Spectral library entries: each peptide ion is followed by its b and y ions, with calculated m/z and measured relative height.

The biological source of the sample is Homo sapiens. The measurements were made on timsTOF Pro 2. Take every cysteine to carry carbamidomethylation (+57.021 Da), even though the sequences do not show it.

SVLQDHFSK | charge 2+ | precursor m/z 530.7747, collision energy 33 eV
234.145 26 y2
381.213 53 y3
518.272 13 y4
633.299 29 y5
680.336 22 b6
761.358 100 y6
874.442 59 y7

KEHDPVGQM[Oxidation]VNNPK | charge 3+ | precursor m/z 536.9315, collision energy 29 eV
244.166 39 y2
358.208 42 y3
382.190 100 b7^2+
446.220 69 b8^2+
472.251 37 y4
510.231 39 b4
550.282 94 y10^2+
571.320 21 y5
607.283 38 b5
607.795 39 y11^2+
676.325 45 y12^2+
706.352 12 b6
718.355 30 y6
763.373 35 b7
846.414 28 y7
903.435 35 y8

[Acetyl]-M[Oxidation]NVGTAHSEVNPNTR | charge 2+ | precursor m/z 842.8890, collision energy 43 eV
390.210 47 y3
403.165 90 b3
460.186 63 b4
487.262 71 y4
561.234 70 b5
601.305 72 y5
700.374 57 y6
769.330 65 b7
829.416 48 y7
856.362 8 b8
916.448 50 y8
985.404 100 b9
1053.507 50 y9
1084.473 38 b10
1124.544 63 y10
1198.516 17 b11
1225.592 47 y11
1282.613 23 y12
1295.568 54 b12
1381.682 49 y13

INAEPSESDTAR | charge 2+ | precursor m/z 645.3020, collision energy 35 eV
228.134 58 b2
299.171 16 b3
347.204 34 y3
428.214 38 b4
462.231 19 y4
549.263 33 y5
678.305 23 y6
765.337 20 y7
862.390 100 y8
991.433 22 y9
1044.448 17 b10
1062.470 46 y10
1176.513 13 y11

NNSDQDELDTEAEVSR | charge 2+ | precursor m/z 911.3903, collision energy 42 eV
262.151 100 y2
316.125 26 b3
361.219 85 y3
431.152 54 b4
490.262 39 y4
559.211 76 b5
561.299 58 y5
674.238 54 b6
690.342 45 y6
791.389 40 y7
803.280 53 b7
906.416 45 y8
916.364 31 b8
1019.500 50 y9
1031.391 39 b9
1132.439 50 b10
1148.543 39 y10
1261.481 21 b11
1263.570 63 y11
1332.519 41 b12
1391.629 18 y12
1506.655 45 y13
1593.688 56 y14

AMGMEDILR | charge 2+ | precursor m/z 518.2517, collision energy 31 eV
401.287 60 y3
516.314 46 y4
645.357 65 y5
776.397 38 y6
833.419 100 y7
964.459 28 y8